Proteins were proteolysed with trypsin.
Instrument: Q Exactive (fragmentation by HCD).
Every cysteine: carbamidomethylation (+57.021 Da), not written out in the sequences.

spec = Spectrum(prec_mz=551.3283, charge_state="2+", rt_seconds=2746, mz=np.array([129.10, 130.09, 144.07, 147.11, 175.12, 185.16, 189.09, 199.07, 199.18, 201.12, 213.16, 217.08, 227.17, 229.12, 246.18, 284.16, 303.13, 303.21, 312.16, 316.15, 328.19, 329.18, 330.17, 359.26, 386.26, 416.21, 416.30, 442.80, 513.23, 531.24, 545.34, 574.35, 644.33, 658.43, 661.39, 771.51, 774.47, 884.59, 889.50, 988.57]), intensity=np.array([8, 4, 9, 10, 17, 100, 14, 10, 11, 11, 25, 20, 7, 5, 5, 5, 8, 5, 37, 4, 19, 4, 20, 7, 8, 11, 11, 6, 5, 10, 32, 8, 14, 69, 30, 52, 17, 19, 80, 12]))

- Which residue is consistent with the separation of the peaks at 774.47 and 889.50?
  Here the gap is 115.03, a match for aspartate (D) with its residue mass of 115.03.

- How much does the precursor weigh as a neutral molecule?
  From (m/z − 1.00728) × 2 we get 1100.642 Da.

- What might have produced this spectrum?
  LVDISSQLVK, secure

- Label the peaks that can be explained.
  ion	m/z
a2	185.16
y8	889.50
y6	661.39
b2	213.16
b3	328.19
y7	774.47
y9	988.57
internal ISSQ	416.21
internal IS	201.12
y1	147.11
y5	574.35
y1-H2O	129.10
internal SSQ	303.13
y3	359.26
internal DI	229.12
y2	246.18
internal SQL	329.18
y1-NH3	130.09
internal DIS	316.15
Likely also present: DTLLLELKR [z=2] - y1 175.12, b2 217.08, y2 303.21, b3 330.17, y3 416.30, y4 545.34, y5 658.43, y6 771.51, y7 884.59